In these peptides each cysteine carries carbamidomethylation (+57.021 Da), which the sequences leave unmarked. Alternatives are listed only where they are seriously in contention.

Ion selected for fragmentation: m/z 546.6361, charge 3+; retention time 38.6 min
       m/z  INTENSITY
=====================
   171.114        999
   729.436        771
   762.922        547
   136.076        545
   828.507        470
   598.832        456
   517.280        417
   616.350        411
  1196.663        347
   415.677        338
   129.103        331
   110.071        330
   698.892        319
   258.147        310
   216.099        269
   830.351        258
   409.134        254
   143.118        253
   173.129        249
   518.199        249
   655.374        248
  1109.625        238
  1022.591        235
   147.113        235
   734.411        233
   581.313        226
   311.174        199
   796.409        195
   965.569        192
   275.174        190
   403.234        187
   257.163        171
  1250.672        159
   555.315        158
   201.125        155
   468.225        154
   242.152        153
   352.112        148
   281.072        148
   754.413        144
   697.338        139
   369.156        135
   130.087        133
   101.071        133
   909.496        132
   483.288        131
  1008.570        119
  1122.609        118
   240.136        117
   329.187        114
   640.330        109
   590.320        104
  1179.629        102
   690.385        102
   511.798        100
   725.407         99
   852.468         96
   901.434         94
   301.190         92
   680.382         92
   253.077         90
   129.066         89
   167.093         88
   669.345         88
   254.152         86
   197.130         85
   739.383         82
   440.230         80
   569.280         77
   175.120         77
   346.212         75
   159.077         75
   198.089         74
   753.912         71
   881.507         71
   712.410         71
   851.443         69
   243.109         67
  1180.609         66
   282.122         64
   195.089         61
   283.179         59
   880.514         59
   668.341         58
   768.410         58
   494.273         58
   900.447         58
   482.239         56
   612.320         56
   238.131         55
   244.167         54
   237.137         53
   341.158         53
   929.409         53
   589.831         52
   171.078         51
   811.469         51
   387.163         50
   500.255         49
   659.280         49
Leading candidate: LGASLSSGHVLVNGAQK, almost certain, 99%
Precursor mass error: -1.9 ppm
Bond coverage: 16 of 16
Protein: Phosphatidylinositol-glycan-specific phospholipase D (GPLD1, A0A6J2DMD4)
Protein positions: 650-666
Taxon: Zalophus californianus
Observed mass: 1636.886 Da
Order not fixed by the main ion series: none
Fragment assignments:
* 147.11 = y1
* 275.17 = y2
* 346.21 = y3
* 403.23 = y4
* 517.28 = y5
* 616.35 = y6
* 729.44 = y7
* 828.51 = y8
* 965.57 = y9
* 483.29 = y9²⁺
* 1022.59 = y10
* 511.80 = y10²⁺
* 1109.63 = y11
* 555.32 = y11²⁺
* 1196.66 = y12
* 598.83 = y12²⁺
* 655.37 = y13²⁺
* 698.89 = y14²⁺
* 734.41 = y15²⁺
* 762.92 = y16²⁺
* 171.11 = b2
* 242.15 = b3
* 329.19 = b4
* 909.50 = b10
* 129.10 = y1-H2O
* 130.09 = y1-NH3
* 257.16 = y2-H2O
* 258.15 = y2-NH3
* 500.26 = y5-NH3
* 712.41 = y7-NH3
* 1179.63 = y12-NH3
* 589.83 = y12-H2O²⁺
* 590.32 = y12-NH3²⁺
* 690.39 = y14-NH3²⁺
* 725.41 = y15-H2O²⁺
* 753.91 = y16-H2O²⁺
* 754.41 = y16-NH3²⁺
* 311.17 = b4-H2O
* 143.12 = a2
* 301.19 = a4
* 129.07 = int. GA
* 159.08 = int. AS
* 167.09 = int. GH-CO
* 173.13 = int. SL-CO
* 195.09 = int. GH
* 198.09 = int. GAS-H2O
* 201.13 = int. SL
* 216.10 = int. GAS
* 237.14 = int. HV
* 282.12 = int. SGH
* 369.16 = int. SSGH
* 101.07 = imm(Q)
* 110.07 = imm(H)

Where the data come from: Sample: Zalophus californianus. Re-analysis of undepleted plasma from California sea lions with or without chronic domoic acid toxicosis, to find candidate protein markers of the disease. 31 plasma samples (14 with toxicosis, 17 without) were analysed in randomized order by label-free shotgun proteomics, with a pooled sample as technical replicate. Sample details: material: plasma, undepleted. Enzyme: trypsin. These spectra were measured on Orbitrap Fusion Lumos.